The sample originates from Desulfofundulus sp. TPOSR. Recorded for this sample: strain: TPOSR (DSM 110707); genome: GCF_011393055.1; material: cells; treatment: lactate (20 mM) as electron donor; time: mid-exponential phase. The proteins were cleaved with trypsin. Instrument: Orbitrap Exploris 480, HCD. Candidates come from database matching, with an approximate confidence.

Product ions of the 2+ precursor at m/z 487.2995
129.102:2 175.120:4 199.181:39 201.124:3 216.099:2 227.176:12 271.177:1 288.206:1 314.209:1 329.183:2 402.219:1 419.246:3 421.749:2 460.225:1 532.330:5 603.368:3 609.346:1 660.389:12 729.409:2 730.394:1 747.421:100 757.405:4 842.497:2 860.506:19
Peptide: ILSGALMLR (confidence 0.99)
Elemental formula: C43H80N12O11S
Bond coverage: 8 of 8
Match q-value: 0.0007
Order not fixed by the main ion series: none
Peak labels: y1 175.12, a2 199.18, LS internal 201.12, SGA internal 216.10, b2 227.18, y2-NH3 271.18, y2 288.21, b3 314.21, LSGA internal 329.18, y3-NH3 402.22, y3 419.25, y8-H2O++ 421.75, y4 532.33, y5 603.37, y6 660.39, y7-H2O 729.41, y7-NH3 730.39, y7 747.42, y8-H2O 842.50, y8 860.51